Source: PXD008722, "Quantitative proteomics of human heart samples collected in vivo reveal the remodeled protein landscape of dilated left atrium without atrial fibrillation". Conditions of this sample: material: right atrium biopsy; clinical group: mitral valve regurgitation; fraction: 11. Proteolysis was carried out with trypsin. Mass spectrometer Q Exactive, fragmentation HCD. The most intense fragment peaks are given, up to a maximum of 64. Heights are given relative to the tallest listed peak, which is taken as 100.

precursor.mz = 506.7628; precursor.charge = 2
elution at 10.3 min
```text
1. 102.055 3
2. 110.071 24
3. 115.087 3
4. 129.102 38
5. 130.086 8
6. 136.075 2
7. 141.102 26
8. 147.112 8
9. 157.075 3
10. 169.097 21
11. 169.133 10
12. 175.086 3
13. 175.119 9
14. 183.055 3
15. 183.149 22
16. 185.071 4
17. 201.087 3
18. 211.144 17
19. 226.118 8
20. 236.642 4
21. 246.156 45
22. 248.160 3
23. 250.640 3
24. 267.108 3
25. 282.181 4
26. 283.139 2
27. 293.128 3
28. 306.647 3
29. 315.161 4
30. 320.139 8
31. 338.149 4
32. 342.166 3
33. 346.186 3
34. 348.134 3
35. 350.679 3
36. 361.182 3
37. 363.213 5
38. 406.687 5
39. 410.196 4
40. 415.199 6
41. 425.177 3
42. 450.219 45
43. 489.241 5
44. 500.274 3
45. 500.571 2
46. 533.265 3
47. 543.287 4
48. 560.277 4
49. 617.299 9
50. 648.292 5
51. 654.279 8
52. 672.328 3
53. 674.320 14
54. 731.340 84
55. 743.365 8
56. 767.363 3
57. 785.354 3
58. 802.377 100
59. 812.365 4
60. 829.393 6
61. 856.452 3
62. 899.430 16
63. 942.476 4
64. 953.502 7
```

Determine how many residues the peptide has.
The peptide is 11 residues long.

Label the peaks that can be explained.
y1 175.119; y2 246.156; y3 361.182; y4 489.241; y5 560.277; y6 617.299; y7 674.320; y8 731.340; y9 802.377; y10 899.430; y10^2 450.219; b2 211.144; b3 282.181; b9 767.363; y9-17 785.354; a2 183.149; int(PA-28) 141.102; int(PA) 169.097; int(PAG) 226.118; int(PAGG) 283.139

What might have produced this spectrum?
{"LPAGGGAQDAR": 0.99}